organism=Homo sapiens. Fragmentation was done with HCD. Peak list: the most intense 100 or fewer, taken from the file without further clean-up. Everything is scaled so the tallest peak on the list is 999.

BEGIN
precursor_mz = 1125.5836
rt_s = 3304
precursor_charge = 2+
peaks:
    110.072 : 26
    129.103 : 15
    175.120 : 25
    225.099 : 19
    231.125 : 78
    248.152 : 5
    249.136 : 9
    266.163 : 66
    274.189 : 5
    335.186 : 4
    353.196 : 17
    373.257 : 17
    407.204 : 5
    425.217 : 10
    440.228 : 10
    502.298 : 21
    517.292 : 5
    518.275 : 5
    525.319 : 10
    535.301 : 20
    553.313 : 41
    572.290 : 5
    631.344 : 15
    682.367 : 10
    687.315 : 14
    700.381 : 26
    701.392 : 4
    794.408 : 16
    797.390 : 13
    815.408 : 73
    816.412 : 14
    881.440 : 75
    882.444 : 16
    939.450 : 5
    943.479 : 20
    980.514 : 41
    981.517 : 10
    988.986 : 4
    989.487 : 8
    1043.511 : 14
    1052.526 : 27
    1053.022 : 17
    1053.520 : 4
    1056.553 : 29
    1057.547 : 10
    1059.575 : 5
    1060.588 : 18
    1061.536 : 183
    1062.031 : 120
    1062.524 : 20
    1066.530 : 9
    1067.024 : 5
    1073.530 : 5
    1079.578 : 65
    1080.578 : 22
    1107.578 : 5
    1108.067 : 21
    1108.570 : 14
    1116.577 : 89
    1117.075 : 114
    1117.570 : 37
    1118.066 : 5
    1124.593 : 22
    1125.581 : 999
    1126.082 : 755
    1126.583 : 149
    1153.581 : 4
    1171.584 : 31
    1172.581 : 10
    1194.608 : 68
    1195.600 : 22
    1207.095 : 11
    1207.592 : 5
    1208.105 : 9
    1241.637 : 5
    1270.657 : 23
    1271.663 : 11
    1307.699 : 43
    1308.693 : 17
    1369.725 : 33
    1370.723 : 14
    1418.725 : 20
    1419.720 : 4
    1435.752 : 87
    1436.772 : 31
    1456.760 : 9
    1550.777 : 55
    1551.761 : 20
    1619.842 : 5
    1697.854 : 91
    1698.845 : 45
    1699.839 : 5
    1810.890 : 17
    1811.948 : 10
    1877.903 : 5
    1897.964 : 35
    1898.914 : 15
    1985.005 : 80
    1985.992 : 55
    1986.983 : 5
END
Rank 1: KHSSIFDQLDVVSYEEVVR
Est. probability: 99%
Alternatives: none close
Modified residues: none | Explained intensity: 89% | Cleavages seen: 18 of 18 | Neutral mass: 2249.153 Da | Order not fixed by the main ion series: none
Explained peaks:
175.120  y1
274.189  y2
373.257  y3
502.298  y4
631.344  y5
794.408  y6
881.440  y7
980.514  y8
1079.578  y9
1194.608  y10
1307.699  y11
1435.752  y12
1550.777  y13
1697.854  y14
1897.964  y16
1985.005  y17
1061.536  y18(2+)
266.163  b2
353.196  b3
440.228  b4
553.313  b5
700.381  b6
815.408  b7
943.479  b8
1056.553  b9
1171.584  b10
1270.657  b11
1369.725  b12
1456.760  b13
1877.903  b16
939.450  b16(2+)
988.986  b17(2+)
1418.725  y12-NH3
1052.526  y18-H2O(2+)
248.152  b2-H2O
249.136  b2-NH3
335.186  b3-H2O
535.301  b5-H2O
682.367  b6-H2O
797.390  b7-H2O
1153.581  b10-H2O
525.319  a5
1116.577  prec-H2O(2+)
1125.581  prec(2+)
225.099  internal HS
425.217  internal HSSI
110.072  imm(H)
816.412  b7 iso1
882.444  y7 iso1
981.517  y8 iso1
989.487  b17(2+) iso1
1053.022  y18-H2O(2+) iso1
1053.520  y18-H2O(2+) iso2
1062.031  y18(2+) iso1
1062.524  y18(2+) iso2
1080.578  y9 iso1
1117.075  prec-H2O(2+) iso1
1117.570  prec-H2O(2+) iso2
1118.066  prec-H2O(2+) iso3
1126.082  prec(2+) iso1
1126.583  prec(2+) iso2
1172.581  b10 iso1
1271.663  b11 iso1
1308.693  y11 iso1
1370.723  b12 iso1
1419.720  y12-NH3 iso1
1698.845  y14 iso1
1699.839  y14 iso2